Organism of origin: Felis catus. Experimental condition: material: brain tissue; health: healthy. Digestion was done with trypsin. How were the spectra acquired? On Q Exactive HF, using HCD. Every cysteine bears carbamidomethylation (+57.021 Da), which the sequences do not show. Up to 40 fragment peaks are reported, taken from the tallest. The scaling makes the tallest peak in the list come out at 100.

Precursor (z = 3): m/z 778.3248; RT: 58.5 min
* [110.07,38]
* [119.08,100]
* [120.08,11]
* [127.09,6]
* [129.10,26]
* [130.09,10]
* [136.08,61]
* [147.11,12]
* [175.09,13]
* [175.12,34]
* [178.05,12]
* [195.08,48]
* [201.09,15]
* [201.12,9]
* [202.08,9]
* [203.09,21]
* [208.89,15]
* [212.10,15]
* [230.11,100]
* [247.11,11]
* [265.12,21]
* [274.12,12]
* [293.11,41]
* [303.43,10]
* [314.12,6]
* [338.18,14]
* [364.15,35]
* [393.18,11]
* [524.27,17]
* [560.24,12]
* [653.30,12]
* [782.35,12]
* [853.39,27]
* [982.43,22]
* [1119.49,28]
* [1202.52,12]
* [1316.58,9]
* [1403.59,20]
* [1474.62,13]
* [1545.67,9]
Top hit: TQYEAM(ox)AASNMHEAEEWYR [medium, 65%] or TQYEAMAASNM(ox)HEAEEWYR [very low, 35%]
The fragments leave the site open.
Source protein: Glial fibrillary acidic protein (GFAP, A0ABI7WV05)
Neutral mass: 2331.953 Da
Annotation (top candidate): [(110.07, "imm. H"), (136.08, "imm. Y"), (175.12, "y1+"), (201.09, "internal-EA"), (202.08, "internal-SN"), (212.10, "b2-H2O+"), (230.11, "b2+"), (265.12, "internal-YE-CO"), (293.11, "internal-YE"), (338.18, "y2+"), (364.15, "internal-YEA"), (393.18, "b3+"), (524.27, "y3+"), (560.24, "y8++"), (653.30, "y4+"), (782.35, "y5+"), (853.39, "y6+"), (982.43, "y7+"), (1119.49, "y8+")]